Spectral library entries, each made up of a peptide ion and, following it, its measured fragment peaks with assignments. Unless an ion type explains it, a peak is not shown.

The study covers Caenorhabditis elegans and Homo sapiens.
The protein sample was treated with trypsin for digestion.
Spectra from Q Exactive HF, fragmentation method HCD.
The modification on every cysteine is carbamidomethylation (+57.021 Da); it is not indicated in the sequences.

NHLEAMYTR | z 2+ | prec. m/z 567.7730
<pre>
84.045[121] immonium E-H2O
86.097[619] immonium L/I
87.055[111] a1
102.055[149] immonium E
110.072[692] immonium H
112.087[78] immonium R-NH3
136.076[209] immonium Y
175.119[462] y1
224.115[154] a2
235.082[864] b2-NH3
252.109[999] b2
259.140[106] y2-NH3
276.170[292] y2
348.166[101] b3-NH3
365.193[174] b3
422.203[99] y3-NH3
510.752[237] y8++
559.257[106] precursor-NH3++
570.268[103] y4
641.310[302] y5
770.352[690] y6
883.437[609] y7
</pre>
Probability correct: 99%

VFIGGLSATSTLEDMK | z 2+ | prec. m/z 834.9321
<pre>
120.081[999] immonium F
129.103[387] y1-H2O
130.087[253] y1-NH3
143.118[160] IG-CO internal
147.113[400] y1
159.077[82] SA internal
171.113[178] IG internal
173.129[225] LS-CO internal
183.114[99] LS-H2O internal
187.144[153] TL-CO internal
197.129[147] TL-H2O internal
201.124[306] LS internal
215.140[167] TL internal
219.149[897] a2
228.134[290] IGG internal
233.165[184] FI-CO internal
247.144[881] b2
258.145[105] GLS internal
261.159[103] FI internal
278.153[194] y2
375.205[80] FIGG internal
393.182[121] y3
522.220[137] y4
635.309[114] y5
736.355[115] y6
823.384[168] y7
924.435[198] y8
995.478[185] y9
1082.507[376] y10
1195.578[75] y11
1252.608[146] y12
1309.634[406] y13
1422.728[109] y14
</pre>
Probability correct: 99%

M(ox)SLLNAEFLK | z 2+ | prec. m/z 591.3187
<pre>
84.045[127] immonium E-H2O
84.081[200] immonium K-NH3
86.097[999] immonium L/I
87.056[121] immonium N
102.055[89] immonium E
104.053[57] immonium M
120.081[404] immonium F
129.102[289] y1-H2O
130.087[204] y1-NH3
147.113[364] y1
171.077[85] b2-CH4SO
173.128[91] SL-CO internal
183.113[65] SL-H2O internal
186.088[72] NA internal
201.122[108] SL internal
207.080[128] a2
228.135[64] LN internal
235.075[248] b2
260.197[117] y2
261.159[55] FL internal
284.161[86] b3-CH4SO
315.131[72] NAE internal
330.150[50] b3-H2O
348.161[201] b3
407.264[121] y3
462.199[60] NAEF internal
607.348[83] y5
721.389[187] y6
834.474[170] y7
947.556[53] y8
</pre>
Probability correct: 99%

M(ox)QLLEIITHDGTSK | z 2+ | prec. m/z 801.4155
<pre>
129.103[195] y1-H2O
130.087[106] y1-NH3
147.113[191] y1
197.129[69] IT-H2O internal
199.181[105] LL-CO internal
212.103[222] b2-CH4SO
215.139[73] IT internal
227.176[68] LL internal
234.145[80] y2
243.133[94] LE internal
258.091[54] b2-H2O
259.075[236] b2-NH3
276.102[999] b2
325.188[338] b3-CH4SO
354.141[95] THD internal
356.220[97] LLE internal
361.191[67] a3
371.174[54] b3-H2O
372.158[69] b3-NH3
389.185[929] b3
392.215[168] y4
502.273[119] b4
507.242[159] y5
626.292[49] y6-H2O
631.317[92] b5
644.300[273] y6
727.340[60] y7-H2O
745.350[352] y7
858.433[298] y8
971.517[293] y9
1082.553[145] y10-H2O
1100.560[384] y10
1213.645[384] y11
1326.724[239] y12
</pre>
Probability correct: 99%

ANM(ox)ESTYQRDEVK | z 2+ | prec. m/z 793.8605
<pre>
129.103[298] y1-H2O
130.086[382] y1-NH3
136.075[82] immonium Y
147.113[618] y1
169.061[91] b2-NH3
186.087[218] b2
246.180[325] y2
277.086[122] M(ox)E internal
333.122[132] b3
357.215[96] y3-H2O
646.351[82] y5
669.319[202] y11-CH4SO++
701.322[153] y11++
726.342[97] y12-CH4SO++
757.389[169] y6-NH3
758.351[89] y12++
761.861[999] precursor-CH4SO++
774.408[90] y6
785.355[123] precursor-NH3++
937.474[173] y7
1038.517[213] y8
1125.558[389] y9
1254.587[233] y10
1341.540[133] b11
</pre>
Probability correct: 99%

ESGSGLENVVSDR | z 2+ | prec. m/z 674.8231
<pre>
102.055[216] a1
175.119[740] y1
199.071[264] b2-H2O
377.179[672] y3
400.145[267] b5-H2O
476.249[823] y4
575.316[279] y5
689.359[640] y6
818.403[999] y7
873.391[290] b9
931.482[293] y8
988.500[405] y9
1057.517[321] y10-H2O
1075.528[241] y10
1132.547[290] y11
</pre>
Probability correct: 99%